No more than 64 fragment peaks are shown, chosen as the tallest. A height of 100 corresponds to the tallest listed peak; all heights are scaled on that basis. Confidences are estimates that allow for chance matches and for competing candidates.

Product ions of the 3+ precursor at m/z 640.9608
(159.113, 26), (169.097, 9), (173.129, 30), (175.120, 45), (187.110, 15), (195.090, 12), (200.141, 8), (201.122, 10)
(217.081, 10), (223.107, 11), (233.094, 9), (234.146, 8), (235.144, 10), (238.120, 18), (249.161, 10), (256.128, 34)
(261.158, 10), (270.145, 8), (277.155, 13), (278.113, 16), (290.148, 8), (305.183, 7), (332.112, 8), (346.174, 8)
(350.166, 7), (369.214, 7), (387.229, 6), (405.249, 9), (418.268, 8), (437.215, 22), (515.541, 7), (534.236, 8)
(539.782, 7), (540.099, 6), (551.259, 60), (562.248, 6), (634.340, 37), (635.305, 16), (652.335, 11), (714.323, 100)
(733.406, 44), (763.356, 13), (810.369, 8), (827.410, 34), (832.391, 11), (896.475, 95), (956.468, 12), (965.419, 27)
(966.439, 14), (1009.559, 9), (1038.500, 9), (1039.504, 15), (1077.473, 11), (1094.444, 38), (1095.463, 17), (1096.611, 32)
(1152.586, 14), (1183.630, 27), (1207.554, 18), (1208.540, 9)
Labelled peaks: 714.323 is y5 | 551.259 is y4 | 175.120 is y1 | 827.410 is y6 | 965.419 is b8 | 437.215 is y3 | 1207.554 is b10 | 635.305 is b5 | 763.356 is b6 | 832.391 is b7-H2O | 405.249 is b3 | 332.112 is internal SDE | 534.236 is y4-NH3 | 290.148 is y2 | 810.369 is y6-NH3
Proposed sequence: KYIDDQSDELYNFDR (99%)
Modifications: none
Theoretical neutral mass: 1919.8537 Da
Share of listed intensity explained: 35%
Bond coverage: 10 of 14
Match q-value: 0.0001
Precursor neutral mass: 1919.861 Da
Stretches of unproven order: K1-I3, S7-D8
Another precursor seems to contribute: VSSIYVSEIASK (2+, m/z 641.85): 187.110 is b2 | 234.146 is y2 | 305.183 is y3 | 418.268 is y4 | 634.340 is y6 | 733.406 is y7 | 896.475 is y8 | 1009.559 is y9 | 1183.630 is y11

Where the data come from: Experimental condition: organism: Plasmodium falciparum; strain: NF54; extract: streptavidin pull-down of biotinylated proteins; method: nanoLC-MS/MS Orbitrap Exploris 480 DDA positive mode. Proteolysis was carried out with trypsin. Spectra were acquired by HCD fragmentation.